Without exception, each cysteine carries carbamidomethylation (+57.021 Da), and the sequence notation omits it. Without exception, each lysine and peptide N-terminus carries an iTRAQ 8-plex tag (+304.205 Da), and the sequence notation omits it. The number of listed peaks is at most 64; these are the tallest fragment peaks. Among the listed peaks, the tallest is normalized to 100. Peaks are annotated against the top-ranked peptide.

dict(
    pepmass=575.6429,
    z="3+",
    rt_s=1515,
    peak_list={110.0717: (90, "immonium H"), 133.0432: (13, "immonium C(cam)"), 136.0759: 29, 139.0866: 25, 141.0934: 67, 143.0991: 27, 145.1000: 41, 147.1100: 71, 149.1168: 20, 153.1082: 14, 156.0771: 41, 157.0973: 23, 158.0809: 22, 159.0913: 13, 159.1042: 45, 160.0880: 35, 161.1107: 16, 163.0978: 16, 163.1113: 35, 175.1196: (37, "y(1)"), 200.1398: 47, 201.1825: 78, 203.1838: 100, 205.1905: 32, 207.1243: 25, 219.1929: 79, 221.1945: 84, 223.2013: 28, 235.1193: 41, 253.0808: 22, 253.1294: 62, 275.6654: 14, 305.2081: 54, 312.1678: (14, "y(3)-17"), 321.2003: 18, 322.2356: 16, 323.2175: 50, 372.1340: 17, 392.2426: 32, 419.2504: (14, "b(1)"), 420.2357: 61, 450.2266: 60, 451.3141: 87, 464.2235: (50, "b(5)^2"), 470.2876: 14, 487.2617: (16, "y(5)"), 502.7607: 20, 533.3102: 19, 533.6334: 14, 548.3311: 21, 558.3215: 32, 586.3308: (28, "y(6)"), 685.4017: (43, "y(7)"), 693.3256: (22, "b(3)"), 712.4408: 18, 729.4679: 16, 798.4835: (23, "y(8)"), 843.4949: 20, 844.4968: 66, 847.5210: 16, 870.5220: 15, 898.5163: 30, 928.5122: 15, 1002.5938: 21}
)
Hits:
- NNCPHIVVGTPGR, secure, 99%
Theoretical neutral mass: 1723.9095 Da; Cleavages seen: 7 of 12; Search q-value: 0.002; Order not shown by the fragments: N2-C3, P4-H5, G9-G12

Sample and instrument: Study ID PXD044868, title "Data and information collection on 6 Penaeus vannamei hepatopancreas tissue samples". Sample source (organism): Penaeus vannamei. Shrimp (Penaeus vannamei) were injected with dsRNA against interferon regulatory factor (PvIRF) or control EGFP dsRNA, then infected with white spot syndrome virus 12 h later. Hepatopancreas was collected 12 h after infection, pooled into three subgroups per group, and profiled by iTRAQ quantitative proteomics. Recorded for this sample: material: hepatopancreas; treatment: white spot syndrome virus infection; time: 12 h post infection. Digestion of the proteins employed trypsin. Mass spectrometer: Q Exactive HF.